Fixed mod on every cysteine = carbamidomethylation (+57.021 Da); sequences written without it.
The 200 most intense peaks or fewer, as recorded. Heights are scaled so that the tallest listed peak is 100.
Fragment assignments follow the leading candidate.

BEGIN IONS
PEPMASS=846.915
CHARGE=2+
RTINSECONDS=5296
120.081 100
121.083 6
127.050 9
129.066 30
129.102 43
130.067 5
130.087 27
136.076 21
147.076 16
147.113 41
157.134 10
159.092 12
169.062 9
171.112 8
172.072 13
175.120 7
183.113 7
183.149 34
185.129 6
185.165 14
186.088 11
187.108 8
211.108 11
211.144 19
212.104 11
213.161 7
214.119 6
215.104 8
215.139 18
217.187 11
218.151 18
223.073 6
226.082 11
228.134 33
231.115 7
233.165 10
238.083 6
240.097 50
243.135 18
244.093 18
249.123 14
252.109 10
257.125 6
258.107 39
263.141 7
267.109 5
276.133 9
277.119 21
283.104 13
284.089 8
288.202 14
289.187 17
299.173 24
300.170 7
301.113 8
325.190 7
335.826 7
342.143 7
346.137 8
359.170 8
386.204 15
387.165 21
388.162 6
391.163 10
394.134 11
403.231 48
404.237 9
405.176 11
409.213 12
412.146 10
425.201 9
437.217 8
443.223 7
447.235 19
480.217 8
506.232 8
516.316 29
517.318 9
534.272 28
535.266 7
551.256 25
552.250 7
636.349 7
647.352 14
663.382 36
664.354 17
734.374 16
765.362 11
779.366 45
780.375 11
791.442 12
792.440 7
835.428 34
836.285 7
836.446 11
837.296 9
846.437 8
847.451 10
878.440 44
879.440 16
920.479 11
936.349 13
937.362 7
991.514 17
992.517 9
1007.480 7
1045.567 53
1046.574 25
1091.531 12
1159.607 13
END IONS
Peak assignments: y1 (147.113); y4 (447.235); y5 (534.272); y6 (647.352); y7 (734.374); y8 (835.428); y10 (1045.567); y11 (1159.607); b2 (258.107); b3 (405.176); y1-18 (129.102); y1-17 (130.087); y8-18^2+ (409.213); b2-18 (240.097); b3-18 (387.165); SGGW internal (388.162); FEN internal (391.163); immonium F (120.081); immonium W (159.092); immonium F M+1 (121.083); y10 M+1 (1046.574)
ID: EQFENPITSLSGGWK, probability 99%
Share of listed intensity explained: 33%
Cleavages seen: 10 of 14
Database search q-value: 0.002
Neutral mass: 1691.815 Da
Order not shown by the fragments: E1-Q2, P6-I7, G12-W14

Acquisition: Organism(s): Aspergillus fumigatus CEA10. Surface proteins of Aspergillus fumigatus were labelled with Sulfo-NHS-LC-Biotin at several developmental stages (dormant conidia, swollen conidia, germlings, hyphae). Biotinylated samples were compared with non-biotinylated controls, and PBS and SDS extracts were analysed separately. Sample conditions: strain: CEA10; extract: SDS buffer extract. Protein digestion was performed with trypsin. The instrument was Q Exactive HF.